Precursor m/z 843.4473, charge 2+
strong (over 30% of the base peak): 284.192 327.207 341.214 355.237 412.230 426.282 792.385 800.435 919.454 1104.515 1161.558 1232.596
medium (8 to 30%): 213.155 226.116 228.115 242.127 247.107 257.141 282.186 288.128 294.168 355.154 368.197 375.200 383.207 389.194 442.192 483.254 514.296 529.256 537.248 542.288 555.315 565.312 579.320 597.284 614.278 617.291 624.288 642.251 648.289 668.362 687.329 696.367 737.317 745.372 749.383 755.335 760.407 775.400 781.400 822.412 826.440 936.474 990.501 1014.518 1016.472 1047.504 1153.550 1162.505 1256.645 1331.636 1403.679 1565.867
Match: VIAAVAGGGAPGAESSMLK
Confidence in the match: 99%
Runners-up: nothing close
Elemental formula: C72H124N20O24S
Error: -1.0 ppm
Explained intensity: 36%
Backbone bonds with an ion: 10 of 18
Fragment assignments:
b3+: 284.192
b4+: 355.237
int PGAES: 442.192
y5+: 565.312
y8+: 822.412
y9+: 919.454
y10+: 990.501
y11+: 1047.504
y12+: 1104.515
y13+: 1161.558
y14+: 1232.596
y15+: 1331.636

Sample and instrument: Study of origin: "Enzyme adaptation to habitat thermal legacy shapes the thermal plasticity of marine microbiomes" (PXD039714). Sample conditions: organism: marine sediment microbial community; material: marine sediment proteome. Protein cleavage by trypsin. The spectra were recorded on TripleTOF 5600.